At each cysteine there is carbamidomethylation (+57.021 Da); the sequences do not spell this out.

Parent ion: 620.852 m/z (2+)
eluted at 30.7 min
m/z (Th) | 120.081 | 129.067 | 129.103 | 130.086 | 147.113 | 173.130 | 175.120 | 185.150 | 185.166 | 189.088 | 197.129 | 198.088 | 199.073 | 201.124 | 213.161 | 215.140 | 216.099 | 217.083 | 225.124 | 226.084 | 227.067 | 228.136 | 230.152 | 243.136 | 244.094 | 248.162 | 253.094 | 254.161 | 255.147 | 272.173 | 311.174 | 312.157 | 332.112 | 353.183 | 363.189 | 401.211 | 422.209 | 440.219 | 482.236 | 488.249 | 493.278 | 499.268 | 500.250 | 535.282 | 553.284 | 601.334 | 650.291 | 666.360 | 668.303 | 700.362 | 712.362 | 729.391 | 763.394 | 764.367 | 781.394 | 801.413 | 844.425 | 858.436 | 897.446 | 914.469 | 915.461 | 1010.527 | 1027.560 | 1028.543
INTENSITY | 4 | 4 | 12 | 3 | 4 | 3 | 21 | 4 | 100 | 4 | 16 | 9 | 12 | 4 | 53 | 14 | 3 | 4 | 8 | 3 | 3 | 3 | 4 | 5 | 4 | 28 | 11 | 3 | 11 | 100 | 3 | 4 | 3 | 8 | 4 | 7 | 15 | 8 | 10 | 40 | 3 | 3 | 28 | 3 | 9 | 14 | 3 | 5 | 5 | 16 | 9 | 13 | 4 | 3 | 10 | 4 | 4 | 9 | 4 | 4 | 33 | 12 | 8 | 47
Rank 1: IVLGGTTVHN(+0.98)TK (99%)
Mods: deamidation on N10; Formula: C54H93N15O18; Calculated monoisotopic mass: 1239.6823 Da; Explained intensity: 53%; From protein: Vacuolar protein sorting-associated protein 45 (VPS45, Q9NRW7); Protein positions: 530-541; Observed mass: 1239.689 Da
Peak identities:
185.166: a2
213.161: b2
1028.543: y10
915.461: y9
500.250: y4
248.162: y2
700.362: y6
199.073: N(+0.98)T-H2O internal
1010.527: y10-H2O
129.103: y1-H2O
253.094: HN(+0.98) internal
482.236: y4-H2O
198.088: GGT-H2O internal
858.436: y8
401.211: y7++
897.446: y9-H2O
217.083: N(+0.98)T internal
201.124: TV internal
189.088: N(+0.98)T-CO internal
147.113: y1
230.152: y2-H2O
363.189: y3
801.413: y7
173.130: TV-CO internal
216.099: GGT internal
130.086: y1-NH3
228.136: LGG internal

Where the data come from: Sample from Homo sapiens. Digest: trypsin. Fragmentation: HCD.